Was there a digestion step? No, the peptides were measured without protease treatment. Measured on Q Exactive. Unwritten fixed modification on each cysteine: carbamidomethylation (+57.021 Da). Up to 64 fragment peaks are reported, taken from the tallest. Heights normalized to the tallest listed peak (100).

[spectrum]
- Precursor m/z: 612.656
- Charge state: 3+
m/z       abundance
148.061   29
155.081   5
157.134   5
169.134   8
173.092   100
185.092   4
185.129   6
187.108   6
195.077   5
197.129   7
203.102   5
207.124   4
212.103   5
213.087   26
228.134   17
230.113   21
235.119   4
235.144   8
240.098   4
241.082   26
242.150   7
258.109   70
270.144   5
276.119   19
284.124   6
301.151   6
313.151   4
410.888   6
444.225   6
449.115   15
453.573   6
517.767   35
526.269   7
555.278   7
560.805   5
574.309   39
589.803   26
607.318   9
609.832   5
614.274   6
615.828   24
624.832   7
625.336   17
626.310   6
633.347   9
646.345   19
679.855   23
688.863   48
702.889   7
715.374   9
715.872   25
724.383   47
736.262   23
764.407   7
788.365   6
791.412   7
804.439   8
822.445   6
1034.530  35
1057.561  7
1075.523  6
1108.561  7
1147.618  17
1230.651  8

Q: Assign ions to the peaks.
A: y1 148.061 | y2 276.119 | b7 822.445 | b9 1034.530 | b9++ 517.767 | b10 1147.618 | b10++ 574.309 | b11++ 624.832 | b12++ 688.863 | b13++ 724.383 | y2-H2O 258.109 | b7-H2O 804.439 | b11-H2O 1230.651 | b11-H2O++ 615.828 | b12-H2O++ 679.855 | b13-H2O++ 715.374 | b13-NH3++ 715.872 | internal-AL-CO 157.134 | internal-SP 185.092 | internal-AL 185.129 | internal-TQ-H2O 212.103 | internal-PD 213.087 | internal-TQ 230.113 | internal-LQ 242.150 | internal-TQA 301.151 | internal-PDITQ 555.278

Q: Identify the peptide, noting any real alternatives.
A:
- LKRSYSSPDITQALQE - very high, 99%

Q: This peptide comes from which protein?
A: Ubiquitin carboxyl-terminal hydrolase 8 (Usp8, Q80U87, Mus musculus), residues 675 to 690.

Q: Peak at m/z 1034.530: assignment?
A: That's b9 at m/z 1034.530, in other words the first 9 residues (LKRSYSSPD), charge 1+.

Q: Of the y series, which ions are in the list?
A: y1 and y2.

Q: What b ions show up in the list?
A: b7, b9, b10, b11, b12 and b13.